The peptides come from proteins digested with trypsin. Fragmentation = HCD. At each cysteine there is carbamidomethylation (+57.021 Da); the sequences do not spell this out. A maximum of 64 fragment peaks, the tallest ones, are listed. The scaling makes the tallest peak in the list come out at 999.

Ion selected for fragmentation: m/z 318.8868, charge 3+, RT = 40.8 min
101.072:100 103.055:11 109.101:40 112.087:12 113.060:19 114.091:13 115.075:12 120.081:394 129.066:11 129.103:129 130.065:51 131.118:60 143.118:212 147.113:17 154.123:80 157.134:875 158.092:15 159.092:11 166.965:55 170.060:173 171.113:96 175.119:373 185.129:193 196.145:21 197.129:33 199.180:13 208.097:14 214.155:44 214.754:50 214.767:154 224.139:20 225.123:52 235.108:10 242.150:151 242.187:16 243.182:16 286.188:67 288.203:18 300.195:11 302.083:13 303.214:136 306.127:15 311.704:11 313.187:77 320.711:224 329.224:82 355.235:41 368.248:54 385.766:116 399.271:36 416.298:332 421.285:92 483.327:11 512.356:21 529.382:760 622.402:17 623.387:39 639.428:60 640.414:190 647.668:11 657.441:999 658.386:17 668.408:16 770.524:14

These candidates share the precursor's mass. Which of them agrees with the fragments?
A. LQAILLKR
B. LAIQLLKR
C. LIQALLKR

Result: B, LAIQLLKR.

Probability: 0.95
Annotation:
| m/z | ion |
|---|---|
| 657.44 | y5 |
| 157.13 | a2 |
| 529.38 | y4 |
| 175.12 | y1 |
| 416.30 | y3 |
| 320.71 | y5-NH3^2+ |
| 185.13 | b2 |
| 640.41 | y5-NH3 |
| 242.15 | internal IQ |
| 303.21 | y2 |
| 385.77 | y6^2+ |
| 101.07 | immonium Q |
| 421.29 | y7^2+ |
| 329.22 | y5^2+ |
| 313.19 | internal AIQ |
| 286.19 | y2-NH3 |
| 214.16 | internal IQ-CO |
| 355.24 | internal IQL |
| 399.27 | y3-NH3 |
| 512.36 | y4-NH3 |
| 242.19 | internal LK |
| 158.09 | y1-NH3 |
| 770.52 | y6 |
| 112.09 | immonium R-NH3 |
| 483.33 | internal QLLK |